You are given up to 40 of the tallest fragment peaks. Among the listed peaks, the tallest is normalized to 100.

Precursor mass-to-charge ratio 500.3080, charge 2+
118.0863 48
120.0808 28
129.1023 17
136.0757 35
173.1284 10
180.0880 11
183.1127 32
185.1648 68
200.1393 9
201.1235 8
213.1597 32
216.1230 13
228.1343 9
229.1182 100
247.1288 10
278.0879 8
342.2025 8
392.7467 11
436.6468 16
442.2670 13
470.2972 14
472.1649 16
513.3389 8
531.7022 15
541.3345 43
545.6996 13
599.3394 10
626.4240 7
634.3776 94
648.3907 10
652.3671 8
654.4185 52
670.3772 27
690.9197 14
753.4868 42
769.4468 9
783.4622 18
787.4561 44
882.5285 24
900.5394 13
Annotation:
y1	118.09
a2	185.16
int AK	200.14
b2	213.16
y2-H2O	229.12
y2	247.13
int ELV	342.20
int LAKE	442.27
int KELV	470.30
a5	513.34
b5	541.33
a6	626.42
b6	654.42
b7	753.49
y7-H2O	769.45
y7	787.46
b8	882.53
y8	900.54
Possible sequences:
#1 VLAKELVEV, 99%
Matched intensity: 56%
Backbone bonds with an ion: 6 of 8

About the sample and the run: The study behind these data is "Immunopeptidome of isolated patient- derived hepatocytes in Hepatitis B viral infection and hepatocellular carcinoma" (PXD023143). The sample originates from Homo sapiens. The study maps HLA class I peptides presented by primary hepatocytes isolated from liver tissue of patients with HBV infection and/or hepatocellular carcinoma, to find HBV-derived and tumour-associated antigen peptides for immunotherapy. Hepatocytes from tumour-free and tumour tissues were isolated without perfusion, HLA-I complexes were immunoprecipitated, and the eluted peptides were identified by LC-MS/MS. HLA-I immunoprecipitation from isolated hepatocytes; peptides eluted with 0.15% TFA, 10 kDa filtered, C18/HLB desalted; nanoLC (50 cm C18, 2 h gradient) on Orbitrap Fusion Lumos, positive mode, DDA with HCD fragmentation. Experimental condition: extract: HLA-I bound peptides (immunoprecipitation). Take into account that no protease digestion was applied to these peptides. Instrument and fragmentation method: Orbitrap Fusion Lumos, HCD.